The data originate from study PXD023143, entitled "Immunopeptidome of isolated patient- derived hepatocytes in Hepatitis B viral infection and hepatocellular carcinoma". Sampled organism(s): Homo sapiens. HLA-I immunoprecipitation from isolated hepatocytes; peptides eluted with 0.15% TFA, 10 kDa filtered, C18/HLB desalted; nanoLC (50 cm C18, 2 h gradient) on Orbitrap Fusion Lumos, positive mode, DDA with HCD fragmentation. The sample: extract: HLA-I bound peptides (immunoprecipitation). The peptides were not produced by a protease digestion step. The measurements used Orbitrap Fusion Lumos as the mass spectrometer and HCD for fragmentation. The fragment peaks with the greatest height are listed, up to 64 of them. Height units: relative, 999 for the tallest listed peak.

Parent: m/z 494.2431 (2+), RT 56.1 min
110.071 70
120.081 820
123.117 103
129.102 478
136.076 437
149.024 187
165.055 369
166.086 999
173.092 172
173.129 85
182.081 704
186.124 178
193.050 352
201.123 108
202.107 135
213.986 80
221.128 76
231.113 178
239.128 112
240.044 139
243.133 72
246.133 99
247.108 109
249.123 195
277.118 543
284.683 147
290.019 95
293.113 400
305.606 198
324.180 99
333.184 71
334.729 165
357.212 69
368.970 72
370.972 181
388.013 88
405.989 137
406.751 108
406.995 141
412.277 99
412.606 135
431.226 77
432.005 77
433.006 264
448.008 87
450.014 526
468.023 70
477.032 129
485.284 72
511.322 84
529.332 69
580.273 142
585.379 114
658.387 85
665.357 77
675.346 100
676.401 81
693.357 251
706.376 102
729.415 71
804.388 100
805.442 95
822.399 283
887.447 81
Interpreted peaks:
- immonium F, 120.081
- immonium Y, 136.076
- y1, 166.086
- b2, 186.124
- y2-H2O, 277.118
- b6, 580.273
- a7, 665.357
- b7-H2O, 675.346
- b7, 693.357
- b8-H2O, 804.388
- b8, 822.399
ID: GKYGSSLEF
Match confidence: 99%
Other possibilities: none found
Mods: none
Molecular formula: C45H66N10O15
Mass error: +0.7 ppm
Matched intensity: 33%
Taxon: Homo sapiens
Precursor neutral mass: 986.472 Da
Residues whose order the peaks leave open: G1-K2, Y3-S6